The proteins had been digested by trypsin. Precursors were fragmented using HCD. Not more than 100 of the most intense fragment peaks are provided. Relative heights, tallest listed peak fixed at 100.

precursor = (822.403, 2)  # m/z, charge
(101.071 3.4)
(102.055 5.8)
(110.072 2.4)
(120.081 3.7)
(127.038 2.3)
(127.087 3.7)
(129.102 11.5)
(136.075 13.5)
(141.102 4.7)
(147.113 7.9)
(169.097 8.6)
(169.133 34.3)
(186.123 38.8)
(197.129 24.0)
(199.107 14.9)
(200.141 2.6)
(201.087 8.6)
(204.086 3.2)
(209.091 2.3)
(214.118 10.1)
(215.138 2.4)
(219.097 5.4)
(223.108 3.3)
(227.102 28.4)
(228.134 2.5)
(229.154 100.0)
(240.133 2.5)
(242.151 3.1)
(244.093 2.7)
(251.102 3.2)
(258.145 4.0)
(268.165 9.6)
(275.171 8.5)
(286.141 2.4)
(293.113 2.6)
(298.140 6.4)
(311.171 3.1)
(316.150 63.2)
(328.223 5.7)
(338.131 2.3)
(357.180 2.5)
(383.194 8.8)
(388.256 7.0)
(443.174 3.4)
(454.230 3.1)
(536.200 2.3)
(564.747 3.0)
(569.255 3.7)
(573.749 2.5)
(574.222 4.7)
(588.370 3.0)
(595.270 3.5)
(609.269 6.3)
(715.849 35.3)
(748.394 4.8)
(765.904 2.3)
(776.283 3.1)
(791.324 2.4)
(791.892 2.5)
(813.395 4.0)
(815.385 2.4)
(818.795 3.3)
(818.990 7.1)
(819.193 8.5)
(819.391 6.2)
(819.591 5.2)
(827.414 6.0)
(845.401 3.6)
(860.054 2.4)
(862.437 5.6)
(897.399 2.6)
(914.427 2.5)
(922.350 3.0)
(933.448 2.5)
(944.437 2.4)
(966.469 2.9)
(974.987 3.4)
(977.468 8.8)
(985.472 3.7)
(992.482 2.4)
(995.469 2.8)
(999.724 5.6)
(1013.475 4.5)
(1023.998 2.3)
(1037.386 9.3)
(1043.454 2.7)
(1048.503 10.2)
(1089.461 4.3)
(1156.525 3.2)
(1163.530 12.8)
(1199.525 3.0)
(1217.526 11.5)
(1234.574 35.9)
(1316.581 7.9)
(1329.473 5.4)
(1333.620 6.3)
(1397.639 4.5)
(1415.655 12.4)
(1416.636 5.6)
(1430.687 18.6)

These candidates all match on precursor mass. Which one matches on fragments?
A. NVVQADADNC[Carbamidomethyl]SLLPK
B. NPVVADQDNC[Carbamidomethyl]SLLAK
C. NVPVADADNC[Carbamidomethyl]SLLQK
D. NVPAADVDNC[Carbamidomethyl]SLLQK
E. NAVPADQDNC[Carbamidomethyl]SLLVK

The peptide is NVPVADADNC[Carbamidomethyl]SLLQK (C). Matched b and y ions per candidate: 4 for A, 6 for B, 15 for C, 12 for D and 1 for E.

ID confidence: 99%
Fragment matches:
* 186.12 = a2
* 1234.57 = y11
* 715.85 = y13 2+
* 1430.69 = y13
* 1163.53 = y10
* 1217.53 = y11-NH3
* 129.10 = y1-H2O
* 1048.50 = y9
* 214.12 = b2
* 268.17 = PVA internal
* 383.19 = PVAD internal
* 977.47 = y8
* 275.17 = y2
* 147.11 = y1
* 388.26 = y3
* 609.27 = y11-NH3 2+
* 1333.62 = y12
* 862.44 = y7
* 748.39 = y6
* 258.15 = y2-NH3
* 813.40 = p-H2O 2+
* 569.26 = PVADAD internal
* 101.07 = imm Q
* 454.23 = PVADA internal
* 311.17 = b3
* 588.37 = y5
* 573.75 = y10-NH3 2+
* 286.14 = VAD internal